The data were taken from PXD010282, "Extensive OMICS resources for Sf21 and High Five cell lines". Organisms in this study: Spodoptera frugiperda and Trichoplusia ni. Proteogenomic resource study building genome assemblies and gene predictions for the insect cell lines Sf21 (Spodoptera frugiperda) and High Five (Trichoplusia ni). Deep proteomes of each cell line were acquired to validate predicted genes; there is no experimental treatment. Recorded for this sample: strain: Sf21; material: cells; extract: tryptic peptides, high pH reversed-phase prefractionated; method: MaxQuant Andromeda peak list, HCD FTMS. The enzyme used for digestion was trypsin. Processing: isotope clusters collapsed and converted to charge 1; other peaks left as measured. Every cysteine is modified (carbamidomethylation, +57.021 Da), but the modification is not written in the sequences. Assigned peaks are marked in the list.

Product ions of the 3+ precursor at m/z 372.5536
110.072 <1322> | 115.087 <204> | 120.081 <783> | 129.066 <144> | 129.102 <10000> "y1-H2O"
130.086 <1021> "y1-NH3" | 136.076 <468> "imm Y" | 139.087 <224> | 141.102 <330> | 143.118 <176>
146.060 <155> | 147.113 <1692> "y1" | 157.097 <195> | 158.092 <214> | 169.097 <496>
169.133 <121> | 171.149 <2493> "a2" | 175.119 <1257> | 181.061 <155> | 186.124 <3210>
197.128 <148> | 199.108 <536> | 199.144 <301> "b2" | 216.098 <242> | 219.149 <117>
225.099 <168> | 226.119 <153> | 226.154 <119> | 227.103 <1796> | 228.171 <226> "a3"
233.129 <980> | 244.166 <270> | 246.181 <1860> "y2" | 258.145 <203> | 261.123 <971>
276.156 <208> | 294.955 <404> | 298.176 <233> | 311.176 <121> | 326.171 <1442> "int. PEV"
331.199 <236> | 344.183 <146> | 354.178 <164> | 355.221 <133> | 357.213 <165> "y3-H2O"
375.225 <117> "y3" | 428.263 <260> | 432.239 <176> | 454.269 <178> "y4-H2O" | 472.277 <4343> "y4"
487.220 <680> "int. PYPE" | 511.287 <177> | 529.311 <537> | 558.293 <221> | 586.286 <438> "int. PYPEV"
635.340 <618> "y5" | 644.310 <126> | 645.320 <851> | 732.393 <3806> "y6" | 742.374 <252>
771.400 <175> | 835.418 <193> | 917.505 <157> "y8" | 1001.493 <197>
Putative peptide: VVGKPYPEVK, confident
Formula: C53H86N12O14
Calculated monoisotopic mass: 1114.6386 Da
Precursor mass error: +0.3 ppm
Matched intensity: 61%
Bond coverage: 7 of 9
Neutral mass: 1114.639 Da